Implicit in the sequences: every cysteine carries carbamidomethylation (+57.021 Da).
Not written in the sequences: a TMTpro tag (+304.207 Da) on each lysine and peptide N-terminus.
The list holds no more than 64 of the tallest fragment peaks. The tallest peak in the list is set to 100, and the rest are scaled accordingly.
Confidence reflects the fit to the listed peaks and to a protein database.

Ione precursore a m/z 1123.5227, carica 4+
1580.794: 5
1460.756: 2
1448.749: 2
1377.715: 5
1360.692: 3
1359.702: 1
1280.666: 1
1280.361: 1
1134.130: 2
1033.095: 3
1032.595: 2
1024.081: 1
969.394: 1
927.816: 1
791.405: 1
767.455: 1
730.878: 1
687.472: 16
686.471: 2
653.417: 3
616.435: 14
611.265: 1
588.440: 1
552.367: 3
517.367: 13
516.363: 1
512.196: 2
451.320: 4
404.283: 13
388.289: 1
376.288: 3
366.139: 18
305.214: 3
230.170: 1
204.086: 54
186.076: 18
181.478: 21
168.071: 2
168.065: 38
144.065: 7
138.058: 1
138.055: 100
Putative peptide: VLVAPPSEEANTTK, glycosylated (about 2426 Da of glycan, composition uncertain), taking the precursor as the M+1 isotope peak
Confidence: 0.90
Neutral mass: 4490.062 Da
Peak identities:
138.055	ox HexNAc fragment
144.065	ox HexNAc fragment
168.065	ox HexNAc-2H2O
186.076	ox HexNAc-H2O
204.086	ox HexNAc
305.214	cleaved tag
366.139	ox HexHexNAc
376.288	a1
404.283	b1
451.320	y1
512.196	ox HexHexNAcFuc
517.367	b2
552.367	y2
588.440	a3
611.265	PPSEEA internal
616.435	b3
653.417	y3
687.472	b4
767.455	y4
1032.595	Y0^2
1033.095	Y0^2+i
1134.130	Y1^2
1280.666	y9
1359.702	y10-H2O
1360.692	y10-NH3
1377.715	y10
1448.749	y11

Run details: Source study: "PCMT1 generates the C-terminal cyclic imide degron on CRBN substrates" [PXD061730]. The study covers Homo sapiens and Mus musculus. The digesting enzyme was trypsin. Fragmentation was carried out by HCD, with Orbitrap Eclipse as the instrument.